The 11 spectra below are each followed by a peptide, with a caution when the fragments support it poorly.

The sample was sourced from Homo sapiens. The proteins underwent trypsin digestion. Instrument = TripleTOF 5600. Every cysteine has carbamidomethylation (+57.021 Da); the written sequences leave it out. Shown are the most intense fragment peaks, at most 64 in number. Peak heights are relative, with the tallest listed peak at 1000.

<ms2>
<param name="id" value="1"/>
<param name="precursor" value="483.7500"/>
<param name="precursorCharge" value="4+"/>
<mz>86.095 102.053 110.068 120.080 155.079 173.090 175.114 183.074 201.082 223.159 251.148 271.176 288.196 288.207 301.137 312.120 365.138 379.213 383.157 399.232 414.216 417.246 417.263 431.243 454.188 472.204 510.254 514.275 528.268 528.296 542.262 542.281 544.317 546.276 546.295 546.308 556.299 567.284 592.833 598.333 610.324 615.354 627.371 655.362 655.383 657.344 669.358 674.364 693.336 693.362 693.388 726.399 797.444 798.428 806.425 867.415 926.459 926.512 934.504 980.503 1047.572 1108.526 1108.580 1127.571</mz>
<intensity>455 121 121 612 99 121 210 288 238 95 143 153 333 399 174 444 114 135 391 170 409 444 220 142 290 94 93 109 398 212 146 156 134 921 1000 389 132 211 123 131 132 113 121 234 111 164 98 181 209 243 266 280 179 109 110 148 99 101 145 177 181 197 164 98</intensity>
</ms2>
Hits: {"EAEAAIYHLQLFEELR": "99%"}
Precursor mass error: -4.1 ppm
Identified fragments: 546.295: y4; 120.080: immonium F; 86.095: immonium L/I; 312.120: b3-H2O; 417.246: y3; 414.216: int. IYH; 288.207: y2; 528.268: y4-H2O; 383.157: b4-H2O; 454.188: b5-H2O; 183.074: b2-H2O; 693.362: y5; 567.284: b6-H2O; 1108.526: b10-H2O; 674.364: y10^2; 1047.572: y8; 980.503: b9-H2O; 399.232: y3-H2O; 271.176: y2-NH3; 867.415: b8-H2O; 934.504: y7; 379.213: int. HLQ; 592.833: y9^2; 102.053: a1; 173.090: a2; 806.425: y6; 472.204: b5

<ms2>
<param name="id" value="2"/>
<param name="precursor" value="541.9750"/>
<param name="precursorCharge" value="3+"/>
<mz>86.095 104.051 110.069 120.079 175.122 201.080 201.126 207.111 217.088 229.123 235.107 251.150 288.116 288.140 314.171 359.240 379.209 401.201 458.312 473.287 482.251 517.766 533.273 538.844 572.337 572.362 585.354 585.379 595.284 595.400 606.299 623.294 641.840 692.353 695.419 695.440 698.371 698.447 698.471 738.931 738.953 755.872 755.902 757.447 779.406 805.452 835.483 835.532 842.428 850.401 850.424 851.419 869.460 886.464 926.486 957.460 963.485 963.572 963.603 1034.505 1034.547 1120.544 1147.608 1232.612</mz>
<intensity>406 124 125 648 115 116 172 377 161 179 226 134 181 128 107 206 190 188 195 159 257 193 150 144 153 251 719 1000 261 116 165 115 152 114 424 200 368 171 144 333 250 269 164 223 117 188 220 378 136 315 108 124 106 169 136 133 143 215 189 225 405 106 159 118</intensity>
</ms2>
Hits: {"FSAELIQHIPLSLR": "90%"}
Precursor mass error: -6.9 ppm
Identified fragments: 585.379: y5; 120.079: immonium F; 695.419: y12^2; 86.095: immonium L/I; 207.111: a2; 738.931: y13^2; 235.107: b2; 963.572: y8; 379.209: int. IQH; 401.201: int. SAEL; 698.447: y6; 473.287: y8-H2O^2; 926.486: b8; 110.069: immonium H; 314.171: int. AEL

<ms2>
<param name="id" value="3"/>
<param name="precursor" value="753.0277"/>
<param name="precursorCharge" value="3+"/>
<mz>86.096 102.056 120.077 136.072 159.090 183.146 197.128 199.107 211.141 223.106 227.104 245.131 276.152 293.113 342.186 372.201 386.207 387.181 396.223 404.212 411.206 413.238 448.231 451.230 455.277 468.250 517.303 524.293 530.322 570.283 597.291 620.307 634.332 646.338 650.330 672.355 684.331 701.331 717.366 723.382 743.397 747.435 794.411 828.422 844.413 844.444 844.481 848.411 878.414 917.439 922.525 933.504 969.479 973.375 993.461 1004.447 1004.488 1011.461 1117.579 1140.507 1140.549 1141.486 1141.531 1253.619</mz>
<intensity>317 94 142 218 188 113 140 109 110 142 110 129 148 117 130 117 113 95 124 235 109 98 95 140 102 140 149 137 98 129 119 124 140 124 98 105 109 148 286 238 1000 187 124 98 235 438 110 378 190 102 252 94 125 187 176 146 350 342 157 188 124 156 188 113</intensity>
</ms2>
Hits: {"FPLMLDMYELCTPELQEK": "90%"}
Precursor mass error: +4.3 ppm
Identified fragments: 743.397: y6; 844.444: y7; 848.411: b7; 1004.488: y8; 1011.461: b8; 86.096: immonium L/I; 717.366: b6; 404.212: y3; 1140.507: b9; 993.461: b8-H2O; 517.303: y4; 276.152: y2; 468.250: int. PELQ; 342.186: int. PLM; 245.131: b2; 646.338: y5; 597.291: int. PELQE; 293.113: int. YE; 372.201: y6^2; 1253.619: b10; 386.207: y3-H2O; 227.104: int. PE; 199.107: int. TP; 387.181: y3-NH3; 102.056: immonium E

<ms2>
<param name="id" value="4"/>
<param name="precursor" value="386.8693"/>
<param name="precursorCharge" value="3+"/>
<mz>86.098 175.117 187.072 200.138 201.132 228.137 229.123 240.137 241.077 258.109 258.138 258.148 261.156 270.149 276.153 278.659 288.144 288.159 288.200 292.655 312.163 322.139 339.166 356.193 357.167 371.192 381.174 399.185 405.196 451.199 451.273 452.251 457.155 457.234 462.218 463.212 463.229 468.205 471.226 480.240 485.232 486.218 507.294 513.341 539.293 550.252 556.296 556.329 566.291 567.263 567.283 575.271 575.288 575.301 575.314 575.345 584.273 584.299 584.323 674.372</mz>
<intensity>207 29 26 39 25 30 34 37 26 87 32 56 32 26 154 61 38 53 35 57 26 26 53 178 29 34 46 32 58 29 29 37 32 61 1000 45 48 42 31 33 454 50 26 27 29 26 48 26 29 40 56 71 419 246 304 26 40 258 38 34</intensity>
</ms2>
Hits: {"NLQEVLGEEK": "99%"}
Precursor mass error: -5.8 ppm
Identified fragments: 462.218: y4; 485.232: b4; 584.299: b5; 575.301: y5; 86.098: immonium L/I; 356.193: b3; 276.153: y2; 258.109: int. QE; 457.234: y8-H2O^2; 405.196: y3; 567.283: b5-NH3; 258.148: y2-H2O; 288.159: y5^2; 339.166: b3-NH3; 468.205: b4-NH3; 200.138: a2; 371.192: int. LQE; 674.372: y6; 228.137: b2; 566.291: b5-H2O; 187.072: int. GE

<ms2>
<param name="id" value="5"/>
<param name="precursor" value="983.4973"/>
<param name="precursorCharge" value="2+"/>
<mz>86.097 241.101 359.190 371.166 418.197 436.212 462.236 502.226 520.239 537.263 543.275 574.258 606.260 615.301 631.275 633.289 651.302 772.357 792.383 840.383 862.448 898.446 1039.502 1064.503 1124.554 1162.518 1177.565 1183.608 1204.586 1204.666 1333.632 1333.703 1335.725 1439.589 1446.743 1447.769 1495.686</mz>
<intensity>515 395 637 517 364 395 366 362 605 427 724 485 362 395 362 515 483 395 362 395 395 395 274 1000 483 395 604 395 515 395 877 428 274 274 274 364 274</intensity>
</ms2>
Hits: {"GLSDFLGVISDTFAPSPDK": "90%"}
Precursor mass error: +3.5 ppm
Identified fragments: 1064.503: y10; 543.275: y5; 359.190: y3; 520.239: b5; 1177.565: y11; 86.097: immonium L/I; 898.446: y17^2; 502.226: b5-H2O; 1446.743: y14

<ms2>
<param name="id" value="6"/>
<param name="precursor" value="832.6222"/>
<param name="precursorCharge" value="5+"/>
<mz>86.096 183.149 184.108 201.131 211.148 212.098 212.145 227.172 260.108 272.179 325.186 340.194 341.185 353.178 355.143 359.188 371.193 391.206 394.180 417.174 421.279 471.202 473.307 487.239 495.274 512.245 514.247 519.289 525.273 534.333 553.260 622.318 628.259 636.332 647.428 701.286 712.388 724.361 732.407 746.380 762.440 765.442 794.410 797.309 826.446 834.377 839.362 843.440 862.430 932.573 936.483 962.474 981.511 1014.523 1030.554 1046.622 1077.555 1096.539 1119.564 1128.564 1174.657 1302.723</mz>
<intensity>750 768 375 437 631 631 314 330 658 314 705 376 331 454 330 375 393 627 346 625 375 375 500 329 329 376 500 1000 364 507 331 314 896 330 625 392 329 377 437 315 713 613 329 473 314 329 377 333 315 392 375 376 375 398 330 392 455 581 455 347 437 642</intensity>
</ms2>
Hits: {"MQSSINGNPPLPNPFGDPNLSQPIMPIQQNVADILFVR": "60%"}
Identified fragments: 86.096: immonium L/I; 762.440: y6; 260.108: b2; 1302.723: y11; 647.428: y5; 534.333: y4; 1174.657: y10; 701.286: b7-NH3; 1046.622: y9; 932.573: y8

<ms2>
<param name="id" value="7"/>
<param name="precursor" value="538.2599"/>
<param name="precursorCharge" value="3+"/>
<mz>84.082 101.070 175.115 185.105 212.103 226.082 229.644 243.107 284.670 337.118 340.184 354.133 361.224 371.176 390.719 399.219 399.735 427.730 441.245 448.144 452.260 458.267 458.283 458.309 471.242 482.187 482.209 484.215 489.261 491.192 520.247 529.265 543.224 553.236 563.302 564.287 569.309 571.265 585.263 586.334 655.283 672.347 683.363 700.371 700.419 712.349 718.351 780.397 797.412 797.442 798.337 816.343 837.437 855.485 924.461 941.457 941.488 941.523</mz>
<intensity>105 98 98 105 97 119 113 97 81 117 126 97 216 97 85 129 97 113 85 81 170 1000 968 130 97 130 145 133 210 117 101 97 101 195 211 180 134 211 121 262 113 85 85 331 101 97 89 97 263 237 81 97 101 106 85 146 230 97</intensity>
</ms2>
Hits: {"ENQQATSGPNQPSVR": "99%"}
Precursor mass error: -1.4 ppm
Identified fragments: 458.267: y4; 700.371: y6; 797.412: y7; 586.334: y5; 941.488: y9; 361.224: y3; 553.236: b5-H2O; 482.209: b4-H2O; 569.309: y5-NH3; 399.219: y7^2; 226.082: b2-H2O; 427.730: y8^2; 837.437: y8-NH3; 101.070: immonium Q; 471.242: y9^2; 212.103: int. PN; 243.107: int. NQ; 780.397: y7-NH3; 816.343: b8; 441.245: y4-NH3; 924.461: y9-NH3; 798.337: b8-H2O

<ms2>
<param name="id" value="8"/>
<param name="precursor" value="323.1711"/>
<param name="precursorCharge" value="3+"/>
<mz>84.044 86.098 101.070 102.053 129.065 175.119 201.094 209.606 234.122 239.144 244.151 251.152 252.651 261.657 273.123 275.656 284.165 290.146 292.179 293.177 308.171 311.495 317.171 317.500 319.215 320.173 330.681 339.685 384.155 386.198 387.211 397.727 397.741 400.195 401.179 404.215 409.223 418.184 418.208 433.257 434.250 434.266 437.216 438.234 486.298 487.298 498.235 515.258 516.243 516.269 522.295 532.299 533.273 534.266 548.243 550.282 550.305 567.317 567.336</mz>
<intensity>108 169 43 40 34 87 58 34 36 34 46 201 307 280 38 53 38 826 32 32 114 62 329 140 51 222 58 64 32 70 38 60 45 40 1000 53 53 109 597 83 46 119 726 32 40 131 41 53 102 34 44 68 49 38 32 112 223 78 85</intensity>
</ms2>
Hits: {"LHGELQDR": "98%"}
Precursor mass error: +3.3 ppm
Identified fragments: 401.179: y3-NH3; 290.146: y2; 437.216: b4; 418.208: y3; 317.171: p-H2O^3; 550.305: b5; 251.152: b2; 86.098: immonium L/I; 317.500: p-NH3^3; 308.171: b3; 84.044: immonium E-H2O; 175.119: y1; 339.685: b6^2; 330.681: b6-H2O^2; 201.094: y3-NH3^2; 275.656: b5^2; 409.223: a4; 101.070: immonium Q; 400.195: y3-H2O; 273.123: y2-NH3; 209.606: y3^2

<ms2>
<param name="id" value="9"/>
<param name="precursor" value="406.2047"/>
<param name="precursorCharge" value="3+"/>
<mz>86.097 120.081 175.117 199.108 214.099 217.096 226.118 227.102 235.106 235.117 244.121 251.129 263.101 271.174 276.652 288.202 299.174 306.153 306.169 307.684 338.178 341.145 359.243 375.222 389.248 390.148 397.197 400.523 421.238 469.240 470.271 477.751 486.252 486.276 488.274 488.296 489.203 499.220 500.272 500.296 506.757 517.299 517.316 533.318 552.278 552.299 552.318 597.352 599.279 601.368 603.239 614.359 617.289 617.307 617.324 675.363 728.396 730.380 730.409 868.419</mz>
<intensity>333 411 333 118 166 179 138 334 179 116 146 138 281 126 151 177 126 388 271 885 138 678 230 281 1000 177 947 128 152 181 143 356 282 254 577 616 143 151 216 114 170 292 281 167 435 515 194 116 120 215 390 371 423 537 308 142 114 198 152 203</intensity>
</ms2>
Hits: {"FDPENPQTLR": "90%"}
Precursor mass error: +3.2 ppm
Identified fragments: 389.248: y3; 307.684: y5^2; 341.145: int. PEN; 120.081: immonium F; 603.239: b5; 614.359: y5; 477.751: y8^2; 86.097: immonium L/I; 175.117: y1; 517.316: y4; 263.101: b2; 469.240: y8-NH3^2; 235.106: a2; 288.202: y2; 489.203: b4; 400.523: p-NH3^3; 299.174: y5-NH3^2; 271.174: y2-NH3; 728.396: y6

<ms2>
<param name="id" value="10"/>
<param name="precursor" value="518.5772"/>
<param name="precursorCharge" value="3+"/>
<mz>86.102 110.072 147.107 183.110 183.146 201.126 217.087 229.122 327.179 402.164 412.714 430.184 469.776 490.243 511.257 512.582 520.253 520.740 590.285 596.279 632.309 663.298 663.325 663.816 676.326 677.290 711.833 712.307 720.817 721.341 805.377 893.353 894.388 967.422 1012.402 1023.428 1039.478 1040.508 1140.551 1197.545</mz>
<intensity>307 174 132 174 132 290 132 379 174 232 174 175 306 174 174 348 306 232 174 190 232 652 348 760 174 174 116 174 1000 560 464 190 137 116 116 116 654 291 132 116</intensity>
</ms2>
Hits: {"LDGQTPHEEREDK": "90%"}
Precursor mass error: -1.3 ppm
Identified fragments: 720.817: y12^2; 1039.478: y8; 663.298: y11^2; 805.377: y6; 229.122: b2; 512.582: p-H2O^3; 520.253: y8^2; 201.126: a2; 402.164: int. DGQT; 110.072: immonium H; 676.326: y5; 712.307: y12-NH3^2

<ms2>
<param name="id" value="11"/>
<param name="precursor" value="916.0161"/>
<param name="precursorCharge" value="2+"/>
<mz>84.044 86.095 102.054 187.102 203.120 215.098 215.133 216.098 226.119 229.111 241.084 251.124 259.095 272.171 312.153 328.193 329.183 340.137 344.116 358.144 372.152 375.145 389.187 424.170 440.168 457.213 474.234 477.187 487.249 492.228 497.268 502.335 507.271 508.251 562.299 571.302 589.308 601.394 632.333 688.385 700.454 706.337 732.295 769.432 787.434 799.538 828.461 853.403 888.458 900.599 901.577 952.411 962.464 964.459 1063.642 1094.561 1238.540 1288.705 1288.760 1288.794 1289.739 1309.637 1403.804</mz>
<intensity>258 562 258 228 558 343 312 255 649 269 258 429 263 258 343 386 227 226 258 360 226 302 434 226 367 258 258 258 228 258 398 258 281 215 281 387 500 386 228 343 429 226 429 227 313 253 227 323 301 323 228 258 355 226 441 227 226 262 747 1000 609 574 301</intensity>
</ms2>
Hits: {"VDLTNPQYTVVVEIIK": "90%"}
Precursor mass error: +2.1 ppm
Identified fragments: 1288.760: y11; 86.095: immonium L/I; 1063.642: y9; 700.454: y6; 328.193: b3; 601.394: y5; 84.044: immonium E-H2O; 799.538: y7